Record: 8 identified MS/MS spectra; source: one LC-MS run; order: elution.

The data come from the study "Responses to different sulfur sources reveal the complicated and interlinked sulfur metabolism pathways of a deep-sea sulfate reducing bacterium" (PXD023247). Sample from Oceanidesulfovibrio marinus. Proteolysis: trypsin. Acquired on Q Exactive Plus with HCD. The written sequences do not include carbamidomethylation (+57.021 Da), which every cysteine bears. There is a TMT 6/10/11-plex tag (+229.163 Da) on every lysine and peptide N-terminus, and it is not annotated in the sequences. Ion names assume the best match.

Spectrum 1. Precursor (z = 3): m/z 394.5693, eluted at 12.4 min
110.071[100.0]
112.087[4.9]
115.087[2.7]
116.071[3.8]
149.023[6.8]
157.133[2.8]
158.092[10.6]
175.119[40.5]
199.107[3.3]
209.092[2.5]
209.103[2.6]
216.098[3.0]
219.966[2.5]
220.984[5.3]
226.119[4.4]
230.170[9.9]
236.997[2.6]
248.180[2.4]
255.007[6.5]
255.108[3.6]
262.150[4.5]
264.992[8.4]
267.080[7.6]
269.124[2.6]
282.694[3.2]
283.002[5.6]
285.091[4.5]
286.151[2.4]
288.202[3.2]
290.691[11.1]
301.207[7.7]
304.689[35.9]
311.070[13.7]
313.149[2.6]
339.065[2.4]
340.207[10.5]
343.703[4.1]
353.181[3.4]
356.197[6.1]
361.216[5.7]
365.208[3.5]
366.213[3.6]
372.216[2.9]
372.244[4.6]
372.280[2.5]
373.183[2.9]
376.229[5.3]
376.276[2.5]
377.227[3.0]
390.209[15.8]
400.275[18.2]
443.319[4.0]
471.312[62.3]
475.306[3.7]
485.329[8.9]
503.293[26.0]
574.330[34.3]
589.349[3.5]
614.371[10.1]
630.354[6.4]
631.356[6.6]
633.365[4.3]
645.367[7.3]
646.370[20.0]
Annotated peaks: 175.119 y1 +R, 390.209 y3 +SQ, 503.293 y4 +L, 574.330 y5 +A, 356.197 y6^2 +H, 301.207 b1 +A, 400.275 b2 +V, 471.312 b3 +A, 304.689 b4^2 +H, 340.207 b5^2 +A, 158.092 y1-17, 286.151 y2-17, 373.183 y3-17, 372.280 a2, 443.319 a3, 209.103 int. AH, 216.098 int. SQ, 110.071 imm(H), 112.087 imm(R-17), 230.170 cleaved tag
Best candidate: AVAHALSQR - 0.99
Monoisotopic mass: 1180.6879 Da
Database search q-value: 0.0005

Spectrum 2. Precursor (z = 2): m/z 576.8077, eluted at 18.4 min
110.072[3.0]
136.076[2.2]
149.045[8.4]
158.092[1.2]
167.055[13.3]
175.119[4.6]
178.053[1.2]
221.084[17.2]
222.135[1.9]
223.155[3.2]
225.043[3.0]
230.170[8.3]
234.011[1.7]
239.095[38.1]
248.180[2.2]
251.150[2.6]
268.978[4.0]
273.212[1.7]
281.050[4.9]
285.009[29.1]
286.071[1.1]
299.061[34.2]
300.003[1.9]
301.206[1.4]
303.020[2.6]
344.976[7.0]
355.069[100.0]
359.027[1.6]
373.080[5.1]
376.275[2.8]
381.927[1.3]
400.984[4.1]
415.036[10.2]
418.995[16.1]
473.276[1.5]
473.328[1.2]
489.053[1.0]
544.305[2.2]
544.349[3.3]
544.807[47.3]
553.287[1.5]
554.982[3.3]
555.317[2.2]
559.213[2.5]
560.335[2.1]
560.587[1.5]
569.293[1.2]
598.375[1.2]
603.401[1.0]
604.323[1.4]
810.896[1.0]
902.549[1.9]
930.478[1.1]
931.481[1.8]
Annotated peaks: 175.119 y1 +R, 604.323 y5, 301.206 b1 +A, 158.092 y1-17, 598.375 b4-64, 273.212 a1, 544.807 parent-64^2, 230.170 cleaved tag
Best candidate: AM(+15.99)TIMNAR - 0.85 / AMTIM(+15.99)NAR - 0.05
The fragments leave the site open.
Monoisotopic mass: 1151.5994 Da
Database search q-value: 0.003

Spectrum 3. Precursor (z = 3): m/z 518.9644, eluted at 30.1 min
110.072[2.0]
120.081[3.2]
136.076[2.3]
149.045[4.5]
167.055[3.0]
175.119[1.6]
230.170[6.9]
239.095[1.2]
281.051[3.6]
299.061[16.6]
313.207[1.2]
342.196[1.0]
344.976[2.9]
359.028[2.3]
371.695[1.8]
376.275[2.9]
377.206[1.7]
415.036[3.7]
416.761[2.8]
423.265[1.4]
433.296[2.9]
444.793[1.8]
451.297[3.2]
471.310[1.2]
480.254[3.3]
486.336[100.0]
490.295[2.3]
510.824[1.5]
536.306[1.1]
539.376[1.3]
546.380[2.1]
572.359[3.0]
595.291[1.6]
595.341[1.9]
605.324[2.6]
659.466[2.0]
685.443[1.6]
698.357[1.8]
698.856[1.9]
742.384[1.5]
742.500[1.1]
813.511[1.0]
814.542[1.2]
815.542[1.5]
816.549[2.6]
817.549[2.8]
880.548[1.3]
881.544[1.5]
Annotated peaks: 175.119 y1 +R, 490.295 y4 +LTT, 605.324 y5 +D, 742.384 y6 +H, 371.695 y6^2, 471.310 b2 +LQ, 572.359 b3 +T, 685.443 b4 +L, 110.072 imm(H), 230.170 cleaved tag
Best candidate: LQTLQHDLTTR - 0.90
Monoisotopic mass: 1553.8728 Da
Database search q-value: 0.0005

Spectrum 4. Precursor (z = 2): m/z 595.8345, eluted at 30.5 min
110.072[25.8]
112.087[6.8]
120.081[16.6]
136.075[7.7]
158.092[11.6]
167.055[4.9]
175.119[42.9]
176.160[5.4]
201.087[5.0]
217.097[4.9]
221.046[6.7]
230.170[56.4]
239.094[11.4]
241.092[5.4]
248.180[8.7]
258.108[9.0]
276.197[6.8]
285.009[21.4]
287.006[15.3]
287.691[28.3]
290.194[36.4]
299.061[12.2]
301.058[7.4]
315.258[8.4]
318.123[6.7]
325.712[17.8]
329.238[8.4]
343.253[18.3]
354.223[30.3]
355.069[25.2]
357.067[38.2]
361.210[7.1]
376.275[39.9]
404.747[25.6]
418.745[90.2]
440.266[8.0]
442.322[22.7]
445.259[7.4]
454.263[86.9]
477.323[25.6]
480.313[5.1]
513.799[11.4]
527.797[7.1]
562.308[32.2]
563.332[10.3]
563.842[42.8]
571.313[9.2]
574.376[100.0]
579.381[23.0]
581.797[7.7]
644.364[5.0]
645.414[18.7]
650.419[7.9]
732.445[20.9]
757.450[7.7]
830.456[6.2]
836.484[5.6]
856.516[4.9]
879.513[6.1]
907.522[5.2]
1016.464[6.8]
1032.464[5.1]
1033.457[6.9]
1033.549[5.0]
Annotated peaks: 175.119 y1 +R, 830.456 y7, 361.210 b1 +M, 644.364 b4 +SPV, 757.450 b5 +L, 856.516 b6 +V, 158.092 y1-17, 318.123 y2-17, 112.087 imm(R-17), 230.170 cleaved tag
Best candidate: MSPVLVCR - 0.90
Monoisotopic mass: 1189.6514 Da
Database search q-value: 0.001
Likely also present: VLHAGEAFSAPTK, 3+, precursor 596.01. Ions: 376.275 y1, 442.322 b2, 477.323 y2, 574.376 y3, 579.381 b3, 645.414 y4, 650.419 b4, 732.445 y5, 836.484 b6, 879.513 y6, 907.522 b7

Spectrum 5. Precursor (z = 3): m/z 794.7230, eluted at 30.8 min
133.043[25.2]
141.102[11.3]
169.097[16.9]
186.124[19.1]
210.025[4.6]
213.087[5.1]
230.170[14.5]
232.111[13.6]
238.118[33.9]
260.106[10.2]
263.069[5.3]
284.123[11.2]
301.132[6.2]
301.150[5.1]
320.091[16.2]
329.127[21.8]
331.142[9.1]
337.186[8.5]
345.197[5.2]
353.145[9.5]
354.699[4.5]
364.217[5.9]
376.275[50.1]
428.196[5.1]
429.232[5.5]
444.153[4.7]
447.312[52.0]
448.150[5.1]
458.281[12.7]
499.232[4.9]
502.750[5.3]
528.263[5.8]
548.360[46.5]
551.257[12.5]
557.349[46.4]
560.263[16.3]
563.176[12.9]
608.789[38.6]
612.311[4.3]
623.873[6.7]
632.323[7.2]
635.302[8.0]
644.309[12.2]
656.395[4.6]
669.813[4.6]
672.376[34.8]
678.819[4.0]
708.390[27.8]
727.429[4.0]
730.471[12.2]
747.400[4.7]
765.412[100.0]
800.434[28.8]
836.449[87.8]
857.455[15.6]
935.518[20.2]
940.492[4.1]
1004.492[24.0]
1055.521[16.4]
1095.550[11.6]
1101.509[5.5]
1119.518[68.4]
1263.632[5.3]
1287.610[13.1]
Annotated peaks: 376.275 y1 +K, 447.312 y2 +A, 548.360 y3 +T, 708.390 y4 +C, 354.699 y4^2, 765.412 y5 +G, 836.449 y6 +A, 935.518 y7 +V, 1095.550 y8 +C, 1263.632 y10 +PA, 632.323 y10^2, 345.197 b1 +D, 458.281 b2 +L, 557.349 b3 +V, 672.376 b4 +D, 800.434 b5 +Q, 857.455 b6 +G, 1004.492 b7 +M(+15.99), 1119.518 b8 +D, 1287.610 b10 +PA, 747.400 y5-18, 940.492 b7-64, 1055.521 b8-64, 1101.509 b8-18, 141.102 int. PA-28, 169.097 int. PA, 213.087 int. DP, 232.111 int. CV-28, 260.106 int. CV, 263.069 int. M(+15.99)D, 284.123 int. DPA, 320.091 int. GM(+15.99)D, 329.127 int. PAC, 331.142 int. ACV, 428.196 int. PACV, 444.153 int. DPAC, 448.150 int. DQGM(+15.99), 499.232 int. PACVA, 133.043 imm(C(cam)), 230.170 cleaved tag
Best candidate: DLVDQGM(+15.99)DPACVAGCTAK - 0.99
Monoisotopic mass: 2381.1431 Da
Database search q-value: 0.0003

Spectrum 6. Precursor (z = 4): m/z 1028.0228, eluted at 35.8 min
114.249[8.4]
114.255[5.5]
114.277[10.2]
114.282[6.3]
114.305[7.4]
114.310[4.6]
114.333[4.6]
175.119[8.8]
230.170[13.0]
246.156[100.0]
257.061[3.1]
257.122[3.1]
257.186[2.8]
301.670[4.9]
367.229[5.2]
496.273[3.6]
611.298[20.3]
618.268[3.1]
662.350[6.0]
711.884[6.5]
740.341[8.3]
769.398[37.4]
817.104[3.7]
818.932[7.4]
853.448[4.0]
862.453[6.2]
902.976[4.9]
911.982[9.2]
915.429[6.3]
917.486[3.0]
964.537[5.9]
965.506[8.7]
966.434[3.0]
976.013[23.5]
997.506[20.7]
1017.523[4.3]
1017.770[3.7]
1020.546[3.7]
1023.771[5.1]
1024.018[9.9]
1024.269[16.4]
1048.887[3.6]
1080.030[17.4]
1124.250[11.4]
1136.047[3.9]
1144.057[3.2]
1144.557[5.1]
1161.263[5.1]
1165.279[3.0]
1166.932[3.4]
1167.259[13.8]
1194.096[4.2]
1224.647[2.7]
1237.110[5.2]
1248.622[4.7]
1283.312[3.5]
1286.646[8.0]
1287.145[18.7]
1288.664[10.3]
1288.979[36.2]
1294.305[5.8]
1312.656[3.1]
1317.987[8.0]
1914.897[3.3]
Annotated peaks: 175.119 y1 +R, 246.156 y2 +A, 618.268 y5 +PCD, 1080.030 y19^2, 1144.057 y20^2 +Q, 1237.110 y22^2 +SV, 1286.646 y23^2 +V, 1166.932 y29^3, 367.229 b1 +H, 496.273 b2 +E, 611.298 b3 +D, 740.341 b4 +E, 966.434 b6 +PE, 662.350 b7^2 +K, 711.884 b8^2 +V, 769.398 b9^2 +D, 818.932 b10^2 +V, 862.453 b11^2 +S, 911.982 b12^2 +V, 976.013 b13^2 +Q, 915.429 y16-18^2, 853.448 b11-18^2, 902.976 b12-18^2, 1023.771 parent-17^4, 230.170 cleaved tag, 1024.018 parent-17^4 iso1, 1024.269 parent-17^4 iso2, 1144.557 y20^2 iso1, 1287.145 y23^2 iso1
Best candidate: HEDEPEKVDVSVQPTINAQPTVVFGCRPCDAR - 0.90
Monoisotopic mass: 4108.0512 Da
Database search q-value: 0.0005

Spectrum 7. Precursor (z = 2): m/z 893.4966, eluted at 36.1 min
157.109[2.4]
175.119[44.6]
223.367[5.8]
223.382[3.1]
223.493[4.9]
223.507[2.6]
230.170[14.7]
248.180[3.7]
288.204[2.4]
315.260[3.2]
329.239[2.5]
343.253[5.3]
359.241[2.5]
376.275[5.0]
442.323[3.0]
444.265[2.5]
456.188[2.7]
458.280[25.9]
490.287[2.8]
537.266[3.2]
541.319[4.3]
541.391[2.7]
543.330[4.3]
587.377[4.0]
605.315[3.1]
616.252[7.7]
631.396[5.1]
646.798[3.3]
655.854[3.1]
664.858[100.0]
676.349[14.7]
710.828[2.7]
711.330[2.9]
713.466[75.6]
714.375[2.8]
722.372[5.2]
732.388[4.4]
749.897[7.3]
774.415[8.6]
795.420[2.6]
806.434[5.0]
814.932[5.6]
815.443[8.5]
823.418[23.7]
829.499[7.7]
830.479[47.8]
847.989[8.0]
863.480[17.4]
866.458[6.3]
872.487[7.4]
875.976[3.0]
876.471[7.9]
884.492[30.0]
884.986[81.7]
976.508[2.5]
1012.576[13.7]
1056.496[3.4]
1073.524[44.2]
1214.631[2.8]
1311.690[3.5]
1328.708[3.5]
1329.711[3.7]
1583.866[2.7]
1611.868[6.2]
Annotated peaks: 175.119 y1 +R, 288.204 y2 +L, 359.241 y3 +A, 713.466 y7, 1012.576 y10 +PSD, 1328.708 y12 +CR, 664.858 y12^2, 722.372 y13^2 +D, 343.253 b1 +I, 458.280 b2 +D, 774.415 b4 +CR, 1073.524 b7 +PSD, 537.266 b7^2, 714.375 b11^2, 749.897 b12^2 +A, 1611.868 b13 +L, 806.434 b13^2, 157.109 y1-18, 1311.690 y12-17, 655.854 y12-18^2, 1056.496 b7-17, 315.260 a1, 1583.866 a13, 884.492 parent-18^2, 884.986 parent-17^2, 230.170 cleaved tag, 1329.711 y12 iso1
Best candidate: IDCRPSDGIALALR - 0.99
Monoisotopic mass: 1784.9770 Da
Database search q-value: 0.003

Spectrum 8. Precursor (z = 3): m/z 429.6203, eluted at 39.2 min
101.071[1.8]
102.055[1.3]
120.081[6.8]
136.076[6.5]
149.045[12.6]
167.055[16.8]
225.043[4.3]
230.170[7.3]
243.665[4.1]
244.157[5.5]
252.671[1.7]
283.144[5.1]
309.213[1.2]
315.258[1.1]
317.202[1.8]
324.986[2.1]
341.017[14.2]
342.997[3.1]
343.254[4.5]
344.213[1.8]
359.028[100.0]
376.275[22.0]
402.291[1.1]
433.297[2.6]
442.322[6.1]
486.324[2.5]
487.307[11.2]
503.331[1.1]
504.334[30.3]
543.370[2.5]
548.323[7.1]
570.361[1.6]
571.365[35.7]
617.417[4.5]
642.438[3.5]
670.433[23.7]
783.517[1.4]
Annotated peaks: 376.275 y1 +K, 504.334 y2 +Q, 252.671 y2^2, 617.417 y3 +I, 309.213 y3^2, 343.254 b1 +L, 442.322 b2 +V, 571.365 b3 +E, 670.433 b4 +V, 783.517 b5 +I, 486.324 y2-18, 487.307 y2-17, 244.157 y2-17^2, 315.258 a1, 543.370 a3, 642.438 a4, 101.071 imm(Q), 102.055 imm(E), 230.170 cleaved tag
Best candidate: LVEVIQK - 0.99
Monoisotopic mass: 1285.8375 Da
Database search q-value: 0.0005